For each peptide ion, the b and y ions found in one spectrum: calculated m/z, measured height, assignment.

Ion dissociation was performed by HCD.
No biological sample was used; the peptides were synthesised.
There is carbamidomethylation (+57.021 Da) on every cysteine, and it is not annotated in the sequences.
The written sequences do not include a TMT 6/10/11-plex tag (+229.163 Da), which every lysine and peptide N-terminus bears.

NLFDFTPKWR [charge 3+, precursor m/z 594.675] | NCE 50
[175.119, 48] (y1)
[344.213, 100] (b1)
[361.198, 12] (y2)
[408.258, 3] (y4++)
[457.297, 59] (b2)
[532.316, 1] (y6++)
[604.366, 15] (b3)
[719.393, 71] (b4)
[815.509, 9] (y4)
[866.461, 5] (b5)
[916.557, 2] (y5)
[967.509, 1] (b6)
[1063.625, 3] (y6)
[1178.652, 2] (y7)

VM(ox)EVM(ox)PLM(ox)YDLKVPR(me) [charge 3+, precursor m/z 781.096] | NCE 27
[189.135, 10] (y1)
[286.187, 19] (y2)
[329.239, 18] (b1)
[428.303, 100] (y5++)
[476.274, 4] (b2)
[485.816, 7] (y6++)
[567.348, 6] (y7++)
[605.317, 10] (b3)
[640.865, 3] (y8++)
[704.385, 9] (b4)
[742.514, 5] (y4)
[745.934, 19] (y10++)
[819.451, 7] (y11++)
[851.420, 25] (b5)
[868.986, 9] (y12++)
[979.016, 9] (b12++)
[1007.025, 8] (y14++)
[1028.550, 15] (b13++)
[1486.683, 6] (b10)

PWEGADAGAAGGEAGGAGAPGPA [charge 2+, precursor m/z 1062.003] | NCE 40
[187.108, 100] (y2)
[244.129, 43] (y3)
[341.182, 47] (y4)
[412.219, 2] (y5)
[513.302, 10] (b2)
[642.345, 17] (b3)
[699.366, 9] (b4)
[770.403, 8] (b5)
[885.430, 34] (b6)
[956.468, 9] (b7)
[1013.489, 17] (b8)
[1084.526, 13] (b9)
[1155.563, 6] (b10)
[1212.585, 2] (b11)
[1269.606, 2] (b12)
[1398.649, 3] (b13)

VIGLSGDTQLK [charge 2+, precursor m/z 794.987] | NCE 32
[329.239, 100] (b1)
[376.276, 56] (y1)
[442.323, 50] (b2)
[489.360, 25] (y2)
[499.344, 31] (b3)
[612.428, 31] (b4)
[617.418, 12] (y3)
[699.460, 19] (b5)
[718.466, 62] (y4)
[871.509, 44] (b7)
[890.514, 19] (y6)
[972.556, 6] (b8)
[977.547, 38] (y7)
[1090.631, 12] (y8)
[1100.615, 12] (b9)
[1147.652, 44] (y9)
[1213.699, 12] (b10)
[1260.736, 44] (y10)

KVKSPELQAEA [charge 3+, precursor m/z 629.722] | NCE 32
[219.098, 10] (y2)
[290.135, 10] (y3)
[294.218, 6] (b1++)
[343.752, 3] (b2++)
[418.193, 3] (y4)
[522.381, 19] (b3++)
[565.897, 26] (b4++)
[587.428, 3] (b1)
[678.945, 87] (b6++)
[735.487, 81] (b7++)
[799.516, 100] (b8++)
[835.034, 42] (b9++)
[899.556, 6] (b10++)